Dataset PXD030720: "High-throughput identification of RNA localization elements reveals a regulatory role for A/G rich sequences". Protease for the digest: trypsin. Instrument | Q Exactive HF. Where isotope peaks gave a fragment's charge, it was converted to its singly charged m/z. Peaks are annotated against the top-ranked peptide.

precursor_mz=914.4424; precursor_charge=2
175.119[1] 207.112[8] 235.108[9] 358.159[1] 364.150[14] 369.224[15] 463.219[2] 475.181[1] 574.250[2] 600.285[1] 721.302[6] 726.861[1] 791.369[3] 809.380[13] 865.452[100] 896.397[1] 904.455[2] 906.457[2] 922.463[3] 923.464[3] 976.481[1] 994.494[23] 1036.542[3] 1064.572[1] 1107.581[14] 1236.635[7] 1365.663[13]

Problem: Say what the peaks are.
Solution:
865.452: y8
994.494: y9
369.224: y3
1107.581: y10
364.150: b3
1365.663: y12
235.108: b2
207.112: a2
721.302: b6
463.219: b4
574.250: b5-H2O
358.159: int. EVE
976.481: y9-H2O
175.119: y1

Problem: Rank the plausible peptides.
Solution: {"SFEVEEIEPPNSTPPR": "99%"}